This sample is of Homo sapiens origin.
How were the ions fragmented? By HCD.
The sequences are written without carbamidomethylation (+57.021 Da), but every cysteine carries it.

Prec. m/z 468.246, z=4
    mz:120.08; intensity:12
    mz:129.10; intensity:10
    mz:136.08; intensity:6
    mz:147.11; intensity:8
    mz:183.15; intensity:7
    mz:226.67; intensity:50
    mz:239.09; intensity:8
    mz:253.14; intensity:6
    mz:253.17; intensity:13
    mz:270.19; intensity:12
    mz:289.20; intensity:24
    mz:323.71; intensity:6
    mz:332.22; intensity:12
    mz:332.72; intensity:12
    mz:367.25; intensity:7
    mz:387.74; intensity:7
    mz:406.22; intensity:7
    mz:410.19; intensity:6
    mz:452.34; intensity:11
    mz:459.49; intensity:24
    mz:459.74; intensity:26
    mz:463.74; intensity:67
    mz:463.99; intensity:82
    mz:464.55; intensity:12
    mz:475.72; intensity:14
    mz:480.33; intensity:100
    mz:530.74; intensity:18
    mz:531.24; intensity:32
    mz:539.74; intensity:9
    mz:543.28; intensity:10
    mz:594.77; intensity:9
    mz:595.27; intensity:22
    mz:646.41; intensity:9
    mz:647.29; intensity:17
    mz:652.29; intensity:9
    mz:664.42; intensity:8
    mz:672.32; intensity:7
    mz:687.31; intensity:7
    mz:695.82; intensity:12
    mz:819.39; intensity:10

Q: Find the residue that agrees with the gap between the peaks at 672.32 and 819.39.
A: Delta = 147.07; match: phenylalanine (F) (residue mass 147.07).

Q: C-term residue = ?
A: Lysine (K)

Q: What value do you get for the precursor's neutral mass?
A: First m/z − 1.00728, then × 4: 1868.955 Da.

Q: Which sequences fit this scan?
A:
1. IRPLPSQQMFEHMQK - high

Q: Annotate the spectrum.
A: 147.11 -> y1 +K, 406.22 -> y3 +MQ, 543.28 -> y4 +H, 672.32 -> y5 +E, 819.39 -> y6 +F, 410.19 -> y6^2, 475.72 -> y7^2 +M, 539.74 -> y8^2 +Q, 647.29 -> y10^2 +SQ, 695.82 -> y11^2 +P, 270.19 -> b2 +IR, 367.25 -> b3 +P, 480.33 -> b4 +L, 289.20 -> b5^2 +P, 664.42 -> b6 +S, 332.72 -> b6^2, 129.10 -> y1-18, 530.74 -> y8-18^2, 531.24 -> y8-17^2, 594.77 -> y9-18^2, 595.27 -> y9-17^2, 687.31 -> y11-17^2, 253.17 -> b2-17, 646.41 -> b6-18, 323.71 -> b6-18^2, 387.74 -> b7-18^2, 452.34 -> a4, 463.74 -> precursor-18^4, 463.99 -> precursor-17^4, 120.08 -> immonium F